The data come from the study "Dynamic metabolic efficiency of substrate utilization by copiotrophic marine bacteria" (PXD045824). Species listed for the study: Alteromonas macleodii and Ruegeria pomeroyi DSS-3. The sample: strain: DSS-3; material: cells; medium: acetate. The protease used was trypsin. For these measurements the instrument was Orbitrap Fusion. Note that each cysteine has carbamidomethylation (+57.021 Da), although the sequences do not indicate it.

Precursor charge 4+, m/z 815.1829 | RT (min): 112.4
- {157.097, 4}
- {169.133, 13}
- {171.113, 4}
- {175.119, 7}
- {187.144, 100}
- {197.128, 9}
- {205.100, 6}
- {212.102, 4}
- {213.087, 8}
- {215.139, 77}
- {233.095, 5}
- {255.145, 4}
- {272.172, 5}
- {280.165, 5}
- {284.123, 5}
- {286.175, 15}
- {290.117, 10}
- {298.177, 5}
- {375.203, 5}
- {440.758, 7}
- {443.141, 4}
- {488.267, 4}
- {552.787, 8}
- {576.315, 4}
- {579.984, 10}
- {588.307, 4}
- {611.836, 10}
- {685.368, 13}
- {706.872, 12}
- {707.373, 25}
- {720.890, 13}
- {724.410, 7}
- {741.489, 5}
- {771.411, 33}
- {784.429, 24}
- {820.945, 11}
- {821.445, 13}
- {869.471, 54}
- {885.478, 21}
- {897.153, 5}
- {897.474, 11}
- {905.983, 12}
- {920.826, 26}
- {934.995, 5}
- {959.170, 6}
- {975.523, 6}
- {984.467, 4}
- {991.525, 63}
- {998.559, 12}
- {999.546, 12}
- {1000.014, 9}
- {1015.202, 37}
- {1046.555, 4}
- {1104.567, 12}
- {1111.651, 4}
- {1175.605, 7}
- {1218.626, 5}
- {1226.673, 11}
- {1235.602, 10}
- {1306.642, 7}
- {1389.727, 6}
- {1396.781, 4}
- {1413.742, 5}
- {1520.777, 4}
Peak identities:
y1 +R: 175.119
y2 +P: 272.172
y6: 724.410
y7(2+) +R: 440.758
y10(2+) +AAE: 576.315
y11(2+) +A: 611.836
y12(2+) +F: 685.368
y13(2+) +A: 720.890
y14(2+) +T: 771.411
y15(2+) +V: 820.945
y16(2+) +P: 869.471
y16(3+): 579.984
y17(2+) +M: 934.995
y22(2+): 1218.626
y24(3+) +PR: 897.153
y25(3+) +A: 920.826
y26(3+) +D: 959.170
y27(3+) +P: 991.525
y28(3+) +A: 1015.202
b2 +TL: 215.139
b3 +A: 286.175
b13: 1389.727
b14 +M: 1520.777
y2-17: 255.145
y20-18(2+): 1104.567
b2-18: 197.128
a2: 187.144
int PD: 213.087
int PVT-18: 280.165
int APD: 284.123
int PVT: 298.177
y15(2+)+i: 821.445
Sequence: TLAPDAPRPILDEMPVTAFAAAERPQQVPR (prob. 0.99)
Matched intensity: 68%
Bonds covered: 18 of 29
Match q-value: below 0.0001
Organism: Ruegeria pomeroyi
Precursor neutral mass: 3256.702 Da
Probably co-isolated: TMGIDLLTPAEQIAR [z=2] - b2 233.095, b3 290.117, y7 784.429, y8 885.478, y9 998.559, y10 1111.651, y11 1226.673, y13 1396.781